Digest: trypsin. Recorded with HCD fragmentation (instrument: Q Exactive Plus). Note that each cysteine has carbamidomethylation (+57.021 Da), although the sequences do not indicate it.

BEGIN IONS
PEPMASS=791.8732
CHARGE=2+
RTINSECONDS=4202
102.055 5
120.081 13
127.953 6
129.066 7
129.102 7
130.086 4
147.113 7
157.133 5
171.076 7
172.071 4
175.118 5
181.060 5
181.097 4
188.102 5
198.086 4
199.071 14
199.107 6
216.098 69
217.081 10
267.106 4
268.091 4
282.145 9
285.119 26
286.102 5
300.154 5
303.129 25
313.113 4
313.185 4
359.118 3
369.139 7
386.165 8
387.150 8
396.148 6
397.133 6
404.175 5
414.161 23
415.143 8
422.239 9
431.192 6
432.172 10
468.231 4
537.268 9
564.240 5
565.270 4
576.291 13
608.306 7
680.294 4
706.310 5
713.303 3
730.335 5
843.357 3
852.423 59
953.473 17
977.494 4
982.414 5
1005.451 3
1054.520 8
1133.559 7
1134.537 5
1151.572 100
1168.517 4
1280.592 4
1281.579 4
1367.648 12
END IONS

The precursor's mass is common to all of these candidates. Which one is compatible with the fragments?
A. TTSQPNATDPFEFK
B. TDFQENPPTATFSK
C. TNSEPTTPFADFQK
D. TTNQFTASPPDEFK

Answer: C
Matched b and y ions stand at 1 for A, 2 for B, 13 for C and 1 for D.

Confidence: 0.99
Ion assignments: {"y(1)": 147.11, "y(3)": 422.24, "y(4)": 537.27, "y(5)": 608.31, "y(7)": 852.42, "y(8)": 953.47, "y(9)": 1054.52, "y(10)": 1151.57, "y(10)^2": 576.29, "y(12)": 1367.65, "b(2)": 216.10, "b(3)": 303.13, "b(4)": 432.17, "y(1)-18": 129.10, "y(1)-17": 130.09, "y(8)-18^2": 468.23, "y(10)-18": 1133.56, "y(10)-17": 1134.54, "b(2)-18": 198.09, "b(2)-17": 199.07, "b(3)-18": 285.12, "b(3)-17": 286.10, "b(4)-18": 414.16, "b(4)-17": 415.14, "b(7)-18": 713.30, "a(2)": 188.10, "a(4)": 404.18, "internal PT-18": 181.10, "internal PT": 199.11, "internal SE": 217.08, "internal PTT-18": 282.15, "internal PTT": 300.15, "internal PFAD": 431.19, "Imm-E": 102.06, "Imm-F": 120.08}